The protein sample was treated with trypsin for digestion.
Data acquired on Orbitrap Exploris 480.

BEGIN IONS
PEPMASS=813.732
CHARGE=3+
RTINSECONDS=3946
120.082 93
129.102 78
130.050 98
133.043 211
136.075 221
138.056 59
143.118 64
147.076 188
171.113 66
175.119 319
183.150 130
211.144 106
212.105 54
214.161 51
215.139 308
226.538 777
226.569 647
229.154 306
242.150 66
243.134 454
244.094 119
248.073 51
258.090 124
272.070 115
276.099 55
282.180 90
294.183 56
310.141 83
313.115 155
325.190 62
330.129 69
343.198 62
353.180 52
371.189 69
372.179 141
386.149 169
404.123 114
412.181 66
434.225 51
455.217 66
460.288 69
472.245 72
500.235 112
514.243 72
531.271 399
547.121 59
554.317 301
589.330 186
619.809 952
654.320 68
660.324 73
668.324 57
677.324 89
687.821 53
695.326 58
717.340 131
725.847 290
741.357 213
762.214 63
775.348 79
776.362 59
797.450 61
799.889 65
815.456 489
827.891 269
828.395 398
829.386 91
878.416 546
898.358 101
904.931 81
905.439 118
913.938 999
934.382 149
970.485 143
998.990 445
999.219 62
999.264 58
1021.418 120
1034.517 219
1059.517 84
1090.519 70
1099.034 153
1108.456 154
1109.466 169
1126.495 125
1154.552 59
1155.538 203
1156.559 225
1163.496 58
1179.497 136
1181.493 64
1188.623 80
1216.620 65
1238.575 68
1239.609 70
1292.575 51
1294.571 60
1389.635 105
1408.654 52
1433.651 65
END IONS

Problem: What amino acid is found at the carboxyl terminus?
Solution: That is arginine (R).

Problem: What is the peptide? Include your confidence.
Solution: LEEAGIATGFPDGTYRGDEAITR
Posterior probability: 0.99

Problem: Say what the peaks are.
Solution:
120.082 → immonium F
136.075 → immonium Y
143.118 → int. GI-CO
171.113 → int. GI
175.119 → y1
215.139 → a2
242.150 → int. AGI
243.134 → b2
330.129 → int. EEA
343.198 → int. GIAT
372.179 → b3
460.288 → y4
500.235 → b5
589.330 → y5
619.809 → y11++
668.324 → y12-H2O++
677.324 → y12++
717.340 → y13-NH3++
725.847 → y13++
827.891 → y15++
828.395 → y15++ iso1
878.416 → y16++
904.931 → y17-H2O++
905.439 → y17-H2O++ iso1
913.938 → y17++
970.485 → y18++
998.990 → y19++
1034.517 → y20++
1090.519 → y21-NH3++
1099.034 → y21++
1154.552 → y22-H2O++